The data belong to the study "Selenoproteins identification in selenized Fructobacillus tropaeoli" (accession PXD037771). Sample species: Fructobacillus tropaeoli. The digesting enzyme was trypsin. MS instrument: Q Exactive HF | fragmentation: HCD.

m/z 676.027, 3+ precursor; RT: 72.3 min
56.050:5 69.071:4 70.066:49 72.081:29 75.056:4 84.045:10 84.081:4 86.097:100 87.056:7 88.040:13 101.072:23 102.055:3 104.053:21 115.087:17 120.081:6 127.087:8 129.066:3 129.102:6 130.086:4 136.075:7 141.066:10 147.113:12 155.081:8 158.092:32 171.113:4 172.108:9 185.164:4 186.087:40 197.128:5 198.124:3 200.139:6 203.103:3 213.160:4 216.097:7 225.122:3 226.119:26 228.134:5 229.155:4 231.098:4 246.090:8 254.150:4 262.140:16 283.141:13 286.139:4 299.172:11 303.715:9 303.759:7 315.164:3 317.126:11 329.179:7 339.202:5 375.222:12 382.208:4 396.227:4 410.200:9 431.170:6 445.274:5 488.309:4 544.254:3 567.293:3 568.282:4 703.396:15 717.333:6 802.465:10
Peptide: NAMNIDGLGPQIVSQLLDK
Reliability: 0.99
Calculated monoisotopic mass: 2025.0565 Da | Bond coverage: 10 of 18 | Source protein: DNA ligase (ligA, A0ABM9MZ02) | Position in protein: 452-470 | Taxon: Fructobacillus tropaeoli | Order not shown by the fragments: N1-A2, D6-I12, S14-Q15
Fragment ions:
56.050 5 ?
69.071 4 ?
70.066 49 imm P
72.081 29 imm V
75.056 4 ?
84.045 10 imm Q-NH3
84.081 4 imm K-NH3
86.097 100 imm L/I
87.056 7 a1
88.040 13 imm D
101.072 23 imm Q
102.055 3 ?
104.053 21 imm M
115.087 17 ?
120.081 6 ?
127.087 8 int(GP-CO)
129.066 3 ?
129.102 6 y1-H2O
130.086 4 y1-NH3
136.075 7 ?
141.066 10 ?
147.113 12 y1
155.081 8 int(GP)
158.092 32 a2
171.113 4 int(GL)
172.108 9 ?
185.164 4 int(IV-CO)
186.087 40 b2
197.128 5 ?
198.124 3 int(PQ-CO)
200.139 6 int(NI-CO)
203.103 3 ?
213.160 4 int(IV)
216.097 7 int(SQ)
225.122 3 ?
226.119 26 int(PQ)
228.134 5 int(NI)
229.155 4 ?
231.098 4 ?
246.090 8 int(MN)
254.150 4 ?
262.140 16 y2
283.141 13 int(GPQ)
286.139 4 int(IDG)
299.172 11 ?
303.715 9 ?
303.759 7 ?
315.164 3 int(VSQ)
317.126 11 b3
329.179 7 int(SQL)
339.202 5 int(PQI)
375.222 12 y3
382.208 4 ?
396.227 4 ?
410.200 9 ?
431.170 6 b4
445.274 5 ?
488.309 4 y4
544.254 3 b5
567.293 3 ?
568.282 4 ?
703.396 15 y6
717.333 6 ?
802.465 10 y7